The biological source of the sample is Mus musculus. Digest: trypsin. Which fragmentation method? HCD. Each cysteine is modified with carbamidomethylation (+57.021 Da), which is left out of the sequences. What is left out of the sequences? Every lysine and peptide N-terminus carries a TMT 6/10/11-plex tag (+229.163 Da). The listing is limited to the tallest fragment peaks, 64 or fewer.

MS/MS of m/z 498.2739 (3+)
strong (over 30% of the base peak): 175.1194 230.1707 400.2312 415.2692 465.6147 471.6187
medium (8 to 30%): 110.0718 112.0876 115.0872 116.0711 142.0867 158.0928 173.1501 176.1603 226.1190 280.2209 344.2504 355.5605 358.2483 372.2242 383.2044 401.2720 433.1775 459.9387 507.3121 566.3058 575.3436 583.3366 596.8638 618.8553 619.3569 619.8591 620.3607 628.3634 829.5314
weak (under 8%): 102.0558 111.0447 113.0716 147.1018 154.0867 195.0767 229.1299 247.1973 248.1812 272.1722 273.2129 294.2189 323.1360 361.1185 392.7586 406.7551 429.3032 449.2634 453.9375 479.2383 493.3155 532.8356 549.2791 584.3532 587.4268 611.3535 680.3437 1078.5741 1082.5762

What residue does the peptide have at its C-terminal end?
That is arginine (R).

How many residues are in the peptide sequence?
Residue count: 9.

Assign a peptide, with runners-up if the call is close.
KQNPS[+79.9663]PGAR
Estimated confidence: near certain, 99%
Next best: none

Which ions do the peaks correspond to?
465.6147 [precursor-H3PO4^3], 415.2692 [b3^2], 230.1707 [tag ion], 400.2312 [y4], 175.1194 [y1], 158.0928 [y1-NH3], 575.3436 [b7-H3PO4^2], 566.3058 [y6-H3PO4], 358.2483 [b2^2], 226.1190 [internal-PGA], 112.0876 [imm. R-NH3], 383.2044 [y4-NH3], 829.5314 [b3], 294.2189 [b1^2], 229.1299 [y2-NH3], 587.4268 [b1], 406.7551 [b3-NH3^2], 680.3437 [y7-H3PO4]

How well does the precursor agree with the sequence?
Theoretical m/z = 498.2728, thus error = +2.3 ppm.

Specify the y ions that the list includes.
y1 and y4.

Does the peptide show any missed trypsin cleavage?
1: after K1.

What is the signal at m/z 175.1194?
The peak at m/z 175.1194 is y1: the last residue (R), charge 1+.